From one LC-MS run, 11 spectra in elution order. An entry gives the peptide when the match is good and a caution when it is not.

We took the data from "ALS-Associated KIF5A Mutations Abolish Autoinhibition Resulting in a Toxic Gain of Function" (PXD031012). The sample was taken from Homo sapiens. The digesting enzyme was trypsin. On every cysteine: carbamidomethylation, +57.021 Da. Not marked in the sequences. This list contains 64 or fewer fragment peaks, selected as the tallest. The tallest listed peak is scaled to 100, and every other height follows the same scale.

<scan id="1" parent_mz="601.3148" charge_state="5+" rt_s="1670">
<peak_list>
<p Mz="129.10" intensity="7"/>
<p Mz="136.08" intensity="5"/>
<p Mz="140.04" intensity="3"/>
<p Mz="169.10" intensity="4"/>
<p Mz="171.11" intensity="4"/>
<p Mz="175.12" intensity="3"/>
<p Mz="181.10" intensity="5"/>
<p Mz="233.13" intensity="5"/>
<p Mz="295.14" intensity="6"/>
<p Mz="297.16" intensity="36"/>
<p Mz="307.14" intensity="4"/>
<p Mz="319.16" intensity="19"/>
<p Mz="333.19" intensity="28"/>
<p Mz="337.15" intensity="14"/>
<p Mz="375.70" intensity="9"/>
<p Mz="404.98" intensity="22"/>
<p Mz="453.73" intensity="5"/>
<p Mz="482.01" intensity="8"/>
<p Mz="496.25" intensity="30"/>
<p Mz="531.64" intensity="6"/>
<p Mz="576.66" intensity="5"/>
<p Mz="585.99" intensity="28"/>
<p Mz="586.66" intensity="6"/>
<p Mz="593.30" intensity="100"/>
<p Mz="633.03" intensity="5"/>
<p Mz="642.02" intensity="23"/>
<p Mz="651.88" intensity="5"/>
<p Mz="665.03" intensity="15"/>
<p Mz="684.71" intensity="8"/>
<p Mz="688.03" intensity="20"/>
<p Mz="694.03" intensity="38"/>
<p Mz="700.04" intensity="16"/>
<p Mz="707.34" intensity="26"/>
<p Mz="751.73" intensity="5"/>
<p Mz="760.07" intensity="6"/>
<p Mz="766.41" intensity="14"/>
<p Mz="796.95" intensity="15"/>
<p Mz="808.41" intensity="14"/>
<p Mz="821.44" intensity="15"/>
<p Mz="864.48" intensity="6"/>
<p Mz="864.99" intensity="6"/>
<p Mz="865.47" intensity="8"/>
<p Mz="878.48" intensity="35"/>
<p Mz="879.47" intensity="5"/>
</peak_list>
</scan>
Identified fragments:
immonium Y	136.08
PA internal	169.10
y1	175.12
y5++	297.16
b6++	319.16
y3	333.19
b7++	375.70
y4	496.25
b15+++	531.64
b16+++	585.99
y5	593.30
b18+++	642.02
b20+++	700.04
y6	707.34
y21+++	751.73
b15++	796.95
b8	821.44
b16++	878.48
Ranked matches: {"RGHSAQIAKPVRPGHYPASSPTNPYGTR": 0.90}
Error: -0.2 ppm | Share of listed intensity explained: 62% | Protein match: Kinesin heavy chain isoform 5A (KIF5A, Q12840)

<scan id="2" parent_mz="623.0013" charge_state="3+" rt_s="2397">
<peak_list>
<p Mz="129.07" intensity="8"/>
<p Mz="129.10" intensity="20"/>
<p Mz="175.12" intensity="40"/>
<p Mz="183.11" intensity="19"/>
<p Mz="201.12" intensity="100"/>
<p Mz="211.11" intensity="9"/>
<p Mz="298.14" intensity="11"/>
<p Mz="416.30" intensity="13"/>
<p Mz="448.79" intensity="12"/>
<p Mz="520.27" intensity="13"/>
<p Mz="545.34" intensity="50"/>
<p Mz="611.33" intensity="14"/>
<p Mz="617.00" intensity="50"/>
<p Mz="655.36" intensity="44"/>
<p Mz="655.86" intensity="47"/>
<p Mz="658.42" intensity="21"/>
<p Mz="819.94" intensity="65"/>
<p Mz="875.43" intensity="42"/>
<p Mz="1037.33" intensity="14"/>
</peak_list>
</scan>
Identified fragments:
y1	175.12
a2	201.12
b2-H2O	211.11
b3-H2O	298.14
y3	416.30
y7-H2O++	448.79
y4	545.34
precursor-H2O+++	617.00
y10++	655.36
y10++ iso1	655.86
y5	658.42
y13++	819.94
Ranked matches: {"EVSLEHEEQKLELKR": 0.90}
Error: -1.4 ppm | Share of listed intensity explained: 78% | Protein match: Citron Rho-interacting kinase (CIT, O14578)

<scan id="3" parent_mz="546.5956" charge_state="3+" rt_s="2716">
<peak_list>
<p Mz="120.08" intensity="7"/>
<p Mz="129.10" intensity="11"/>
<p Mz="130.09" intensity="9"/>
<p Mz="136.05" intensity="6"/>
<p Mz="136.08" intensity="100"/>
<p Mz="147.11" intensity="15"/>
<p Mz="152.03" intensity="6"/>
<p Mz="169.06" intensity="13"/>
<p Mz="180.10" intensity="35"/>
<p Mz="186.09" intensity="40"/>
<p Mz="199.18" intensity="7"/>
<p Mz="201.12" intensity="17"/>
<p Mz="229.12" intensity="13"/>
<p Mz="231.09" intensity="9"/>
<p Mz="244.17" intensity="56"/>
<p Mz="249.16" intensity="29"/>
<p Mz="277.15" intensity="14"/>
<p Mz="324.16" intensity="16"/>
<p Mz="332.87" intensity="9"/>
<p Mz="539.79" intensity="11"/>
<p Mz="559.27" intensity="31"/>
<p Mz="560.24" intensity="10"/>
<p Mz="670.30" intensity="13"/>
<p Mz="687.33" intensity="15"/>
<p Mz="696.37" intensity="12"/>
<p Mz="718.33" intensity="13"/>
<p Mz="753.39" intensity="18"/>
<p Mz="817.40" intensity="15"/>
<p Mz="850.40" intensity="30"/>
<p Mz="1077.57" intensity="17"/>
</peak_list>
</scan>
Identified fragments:
y1-H2O	129.10
y1-NH3	130.09
immonium Y	136.08
y1	147.11
b2	231.09
y2	244.17
LY-CO internal	249.16
LY internal	277.15
y5	559.27
b5-H2O	560.24
y6-NH3	670.30
y6	687.33
y7	850.40
Ranked matches: {"TEIM(+15.99)SPLYQDEAPK": 0.90}
Error: -0.3 ppm | Share of listed intensity explained: 57% | Protein match: pre-rRNA 2'-O-ribose RNA methyltransferase FTSJ3 (FTSJ3, Q8IY81)

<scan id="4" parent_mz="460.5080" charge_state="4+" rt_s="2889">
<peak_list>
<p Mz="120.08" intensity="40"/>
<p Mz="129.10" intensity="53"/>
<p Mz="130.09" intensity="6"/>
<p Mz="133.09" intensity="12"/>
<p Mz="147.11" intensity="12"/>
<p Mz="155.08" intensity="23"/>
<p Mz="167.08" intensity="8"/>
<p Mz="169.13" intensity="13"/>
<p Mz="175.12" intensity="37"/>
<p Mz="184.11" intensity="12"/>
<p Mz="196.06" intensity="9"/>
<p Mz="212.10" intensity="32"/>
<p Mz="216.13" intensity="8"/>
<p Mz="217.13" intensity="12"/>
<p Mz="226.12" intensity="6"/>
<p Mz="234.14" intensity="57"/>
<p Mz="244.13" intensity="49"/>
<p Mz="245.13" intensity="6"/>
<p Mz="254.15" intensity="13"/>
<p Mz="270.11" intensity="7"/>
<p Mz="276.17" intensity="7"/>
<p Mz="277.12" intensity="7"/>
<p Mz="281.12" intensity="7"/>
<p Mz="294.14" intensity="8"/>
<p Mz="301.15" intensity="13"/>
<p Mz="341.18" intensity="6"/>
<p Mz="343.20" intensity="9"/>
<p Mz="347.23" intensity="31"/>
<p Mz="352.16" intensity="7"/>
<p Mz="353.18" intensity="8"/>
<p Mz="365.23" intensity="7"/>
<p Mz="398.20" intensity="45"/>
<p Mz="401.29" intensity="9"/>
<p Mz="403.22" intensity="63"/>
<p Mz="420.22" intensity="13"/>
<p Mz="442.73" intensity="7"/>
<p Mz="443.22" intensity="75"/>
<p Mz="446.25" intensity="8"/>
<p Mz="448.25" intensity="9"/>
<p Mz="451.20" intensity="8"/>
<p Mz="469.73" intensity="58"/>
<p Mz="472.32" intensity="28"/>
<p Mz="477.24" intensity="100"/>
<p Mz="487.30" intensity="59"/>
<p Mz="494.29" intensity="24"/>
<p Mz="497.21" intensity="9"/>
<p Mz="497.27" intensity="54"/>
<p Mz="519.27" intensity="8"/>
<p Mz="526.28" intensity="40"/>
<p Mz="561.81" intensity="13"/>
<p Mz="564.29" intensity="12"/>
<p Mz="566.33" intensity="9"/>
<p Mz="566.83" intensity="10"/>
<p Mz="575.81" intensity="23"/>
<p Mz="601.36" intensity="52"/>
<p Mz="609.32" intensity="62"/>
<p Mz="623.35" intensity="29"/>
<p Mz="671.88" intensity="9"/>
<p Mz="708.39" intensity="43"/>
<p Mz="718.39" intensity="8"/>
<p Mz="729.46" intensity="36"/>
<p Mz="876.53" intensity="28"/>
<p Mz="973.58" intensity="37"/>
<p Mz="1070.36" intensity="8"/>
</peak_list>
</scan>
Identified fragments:
immonium F	120.08
y1	175.12
a2	216.13
b2-H2O	226.12
b2	244.13
PGV internal	254.15
DPG internal	270.11
b3	341.18
y6++	365.23
b4	398.20
y3	401.29
y12+++	448.25
y4	472.32
y8++	487.30
b5	497.27
y10++	566.33
y10++ iso1	566.83
y5	601.36
y11++	623.35
y12++	671.88
y6	729.46
y7	876.53
y8	973.58
Ranked matches: {"KDPGVPNSAPFKEALLR": 0.99}
Error: -1.2 ppm | Share of listed intensity explained: 39% | Protein match: Guanine nucleotide-binding protein-like 3 (GNL3, Q9BVP2)

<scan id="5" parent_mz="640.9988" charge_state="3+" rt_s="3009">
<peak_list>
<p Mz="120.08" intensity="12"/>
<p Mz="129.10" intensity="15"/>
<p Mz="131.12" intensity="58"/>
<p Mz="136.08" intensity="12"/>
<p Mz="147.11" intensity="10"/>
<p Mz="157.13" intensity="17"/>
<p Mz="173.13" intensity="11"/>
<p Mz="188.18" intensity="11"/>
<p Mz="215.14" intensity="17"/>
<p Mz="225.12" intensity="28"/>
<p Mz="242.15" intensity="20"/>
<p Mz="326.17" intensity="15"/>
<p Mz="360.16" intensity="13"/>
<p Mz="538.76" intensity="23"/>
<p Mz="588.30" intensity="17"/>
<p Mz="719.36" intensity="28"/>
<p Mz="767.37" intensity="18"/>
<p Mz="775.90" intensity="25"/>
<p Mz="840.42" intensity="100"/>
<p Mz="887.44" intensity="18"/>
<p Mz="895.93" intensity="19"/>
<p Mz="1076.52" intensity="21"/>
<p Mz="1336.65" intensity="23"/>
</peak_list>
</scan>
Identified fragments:
immonium F	120.08
y1-H2O	129.10
immonium Y	136.08
y1	147.11
LT internal	215.14
b2-NH3	225.12
b2	242.15
y8++	538.76
y11++	719.36
y12++	775.90
y13++	840.42
y8	1076.52
Ranked matches: {"LQELTFLYERHEQSK": 0.90}
Error: +0.2 ppm | Share of listed intensity explained: 58% | Protein match: Kinesin heavy chain isoform 5A (KIF5A, Q12840)

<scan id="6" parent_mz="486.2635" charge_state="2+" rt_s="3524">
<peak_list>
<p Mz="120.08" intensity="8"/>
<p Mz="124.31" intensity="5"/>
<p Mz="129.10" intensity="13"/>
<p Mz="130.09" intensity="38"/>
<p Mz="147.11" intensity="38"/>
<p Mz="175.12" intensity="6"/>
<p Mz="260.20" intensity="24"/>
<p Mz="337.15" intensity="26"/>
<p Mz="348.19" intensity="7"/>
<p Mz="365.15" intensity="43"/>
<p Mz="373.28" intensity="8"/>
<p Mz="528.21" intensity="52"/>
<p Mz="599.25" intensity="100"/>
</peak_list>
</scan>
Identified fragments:
immonium F	120.08
y1-H2O	129.10
y1-NH3	130.09
y1	147.11
y2	260.20
y3	373.28
b5	599.25
Ranked matches: {"(-17.03)-QFENPIIK": 0.90}
Error: +0.1 ppm | Share of listed intensity explained: 62% | Protein match: E3 ubiquitin-protein ligase makorin-2 (MKRN2, Q9H000)

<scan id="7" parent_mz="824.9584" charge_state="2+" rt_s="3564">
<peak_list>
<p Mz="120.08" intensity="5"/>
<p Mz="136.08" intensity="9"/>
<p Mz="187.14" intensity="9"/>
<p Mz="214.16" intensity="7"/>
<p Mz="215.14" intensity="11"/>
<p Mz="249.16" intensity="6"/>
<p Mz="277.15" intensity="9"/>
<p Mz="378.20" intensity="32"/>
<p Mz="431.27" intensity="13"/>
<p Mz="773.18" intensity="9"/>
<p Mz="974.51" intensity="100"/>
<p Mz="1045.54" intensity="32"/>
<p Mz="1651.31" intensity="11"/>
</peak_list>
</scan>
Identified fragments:
immonium F	120.08
immonium Y	136.08
a2	187.14
b2	215.14
LY-CO internal	249.16
LY internal	277.15
b3	378.20
y3	431.27
y8	974.51
y9	1045.54
Ranked matches: {"TLYLLAPSFPDKQR": 0.90}
Error: +2.3 ppm | Share of listed intensity explained: 89% | Protein match: Citron Rho-interacting kinase (CIT, O14578)

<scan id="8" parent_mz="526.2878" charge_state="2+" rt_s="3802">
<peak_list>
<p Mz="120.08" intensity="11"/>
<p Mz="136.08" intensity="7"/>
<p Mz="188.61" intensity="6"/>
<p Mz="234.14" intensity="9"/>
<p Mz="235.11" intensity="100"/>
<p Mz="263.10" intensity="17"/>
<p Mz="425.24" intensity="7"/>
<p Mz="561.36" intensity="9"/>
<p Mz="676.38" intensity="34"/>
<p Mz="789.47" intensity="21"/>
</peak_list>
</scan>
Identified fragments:
immonium F	120.08
y2	234.14
a2	235.11
b2	263.10
y5	561.36
y6	676.38
y7	789.47
Ranked matches: {"DFIDLTLSK": 0.99}
Error: +1.3 ppm | Share of listed intensity explained: 91% | Protein match: GTP-binding protein 4 (GTPBP4, Q9BZE4)

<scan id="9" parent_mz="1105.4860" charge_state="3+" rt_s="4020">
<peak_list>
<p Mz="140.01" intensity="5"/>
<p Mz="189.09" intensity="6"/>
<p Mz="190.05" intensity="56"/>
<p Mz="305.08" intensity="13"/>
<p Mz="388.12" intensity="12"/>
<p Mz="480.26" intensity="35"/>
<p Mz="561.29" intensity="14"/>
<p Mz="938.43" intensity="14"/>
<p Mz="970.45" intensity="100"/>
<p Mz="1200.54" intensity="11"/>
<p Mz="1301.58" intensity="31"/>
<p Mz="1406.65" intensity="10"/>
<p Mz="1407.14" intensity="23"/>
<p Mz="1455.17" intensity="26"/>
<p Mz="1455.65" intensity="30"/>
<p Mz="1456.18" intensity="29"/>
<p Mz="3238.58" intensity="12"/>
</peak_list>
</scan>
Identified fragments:
b1	190.05
b2	305.08
b3-H2O	388.12
y4	480.26
y9++	561.29
y21++	1200.54
y23++	1301.58
y25++	1406.65
y26++	1455.17
Ranked matches: {"(+42.01)-M(+15.99)DTPPLSDSESESDESLVTDRELQDAFSR": 0.90}
Error: -1.6 ppm | Share of listed intensity explained: 49% | Protein match: Probable rRNA-processing protein EBP2 (EBNA1BP2, Q99848)

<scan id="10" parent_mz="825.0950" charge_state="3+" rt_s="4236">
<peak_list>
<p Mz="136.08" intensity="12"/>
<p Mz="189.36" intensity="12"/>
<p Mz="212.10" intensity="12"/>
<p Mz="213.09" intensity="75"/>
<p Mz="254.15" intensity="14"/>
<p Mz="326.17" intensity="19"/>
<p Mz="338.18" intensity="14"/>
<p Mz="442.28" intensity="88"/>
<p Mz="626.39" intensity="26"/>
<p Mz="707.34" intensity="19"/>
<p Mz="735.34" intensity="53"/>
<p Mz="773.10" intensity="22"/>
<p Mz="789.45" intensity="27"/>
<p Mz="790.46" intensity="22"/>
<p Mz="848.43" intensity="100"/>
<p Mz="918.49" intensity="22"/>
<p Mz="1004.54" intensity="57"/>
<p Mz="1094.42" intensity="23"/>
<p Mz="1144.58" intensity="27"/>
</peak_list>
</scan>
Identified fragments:
PDI internal	326.17
SHL internal	338.18
a7	707.34
b7	735.34
b8	848.43
y9	1004.54
b11	1144.58
Ranked matches: {"(-17.03)-QSLAQSHLPAQPDISPNIFEAVK": 0.60}

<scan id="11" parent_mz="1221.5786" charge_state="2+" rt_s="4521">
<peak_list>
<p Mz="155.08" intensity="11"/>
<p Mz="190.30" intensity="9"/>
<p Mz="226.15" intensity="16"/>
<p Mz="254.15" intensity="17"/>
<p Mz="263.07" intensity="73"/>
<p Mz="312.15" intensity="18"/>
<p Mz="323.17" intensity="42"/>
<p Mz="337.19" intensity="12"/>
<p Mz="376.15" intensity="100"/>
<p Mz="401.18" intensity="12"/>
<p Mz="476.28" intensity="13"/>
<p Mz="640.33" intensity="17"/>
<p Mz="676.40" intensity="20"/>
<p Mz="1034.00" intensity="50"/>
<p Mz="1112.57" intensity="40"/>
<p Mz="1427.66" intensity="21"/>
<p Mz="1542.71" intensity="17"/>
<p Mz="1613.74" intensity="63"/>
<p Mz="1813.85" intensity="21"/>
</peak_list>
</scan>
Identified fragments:
PG internal	155.08
PGV internal	254.15
b2	263.07
b3-CH4SO	312.15
b3	376.15
y4	476.28
y6	676.40
y20++	1034.00
y10	1112.57
y13	1427.66
y14	1542.71
y15	1613.74
y17	1813.85
Ranked matches: {"M(+15.99)DLPGVSIADEGETGMFSLSTIR": 0.90}
Error: -1.1 ppm | Share of listed intensity explained: 81% | Protein match: pre-rRNA 2'-O-ribose RNA methyltransferase FTSJ3 (FTSJ3, Q8IY81)